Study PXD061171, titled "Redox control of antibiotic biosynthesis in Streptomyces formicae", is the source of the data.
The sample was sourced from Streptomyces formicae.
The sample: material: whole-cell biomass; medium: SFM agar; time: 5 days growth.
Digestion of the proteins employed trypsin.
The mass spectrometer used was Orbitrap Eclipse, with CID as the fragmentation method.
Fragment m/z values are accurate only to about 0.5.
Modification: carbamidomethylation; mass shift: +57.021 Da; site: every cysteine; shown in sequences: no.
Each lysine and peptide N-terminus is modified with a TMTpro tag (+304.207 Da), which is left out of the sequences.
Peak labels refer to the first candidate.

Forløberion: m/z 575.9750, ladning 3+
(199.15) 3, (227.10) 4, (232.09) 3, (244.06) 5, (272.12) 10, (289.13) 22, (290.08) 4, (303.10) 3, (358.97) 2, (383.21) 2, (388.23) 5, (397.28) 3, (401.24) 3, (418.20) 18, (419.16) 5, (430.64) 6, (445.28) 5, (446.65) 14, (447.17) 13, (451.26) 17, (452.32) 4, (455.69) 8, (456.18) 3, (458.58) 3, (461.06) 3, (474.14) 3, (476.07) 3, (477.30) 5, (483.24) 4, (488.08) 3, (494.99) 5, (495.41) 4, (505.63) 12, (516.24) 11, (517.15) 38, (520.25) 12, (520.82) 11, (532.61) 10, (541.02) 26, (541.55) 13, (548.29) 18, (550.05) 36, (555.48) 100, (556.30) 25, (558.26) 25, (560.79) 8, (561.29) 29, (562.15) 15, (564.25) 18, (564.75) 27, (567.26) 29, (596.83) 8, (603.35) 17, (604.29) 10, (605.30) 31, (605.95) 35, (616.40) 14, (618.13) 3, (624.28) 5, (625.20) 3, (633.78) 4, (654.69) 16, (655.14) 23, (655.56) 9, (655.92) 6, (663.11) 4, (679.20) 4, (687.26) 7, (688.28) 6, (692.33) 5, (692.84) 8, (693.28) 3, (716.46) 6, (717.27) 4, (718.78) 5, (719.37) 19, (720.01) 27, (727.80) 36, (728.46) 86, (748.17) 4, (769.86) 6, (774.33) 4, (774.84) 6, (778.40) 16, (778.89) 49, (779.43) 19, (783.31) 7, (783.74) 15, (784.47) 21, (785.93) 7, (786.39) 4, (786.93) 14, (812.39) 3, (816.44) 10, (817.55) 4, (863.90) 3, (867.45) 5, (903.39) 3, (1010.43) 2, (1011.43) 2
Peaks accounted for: 232.09: y2+ +GR, 289.13: y3+ +G, 418.20: y4+ +E, 517.15: y5+ +V, 616.40: y6+ +V, 687.26: y7+ +A, 816.44: y8+ +E, 520.25: b7++, 555.48: b8++ +A, 605.30: b9++ +V, 655.14: b10++ +V, 719.37: b11++ +E, 272.12: y3-NH3+, 692.33: b4-H2O+, 419.16: y4+ iso1, 817.55: y8+ iso1
First choice: QGYGTVEAVVEGGR
Posterior probability: 0.90
Competing matches: none
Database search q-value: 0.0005; Protein match: RND multidrug efflux transporter, Acriflavin resistance protein (KY5_2148c, A0A291Q6M6); Residues: 938-951; Protein's organism: Streptomyces formicae; Observed mass: 1724.903 Da; Stretches of unproven order: Q1-V6, G13-R14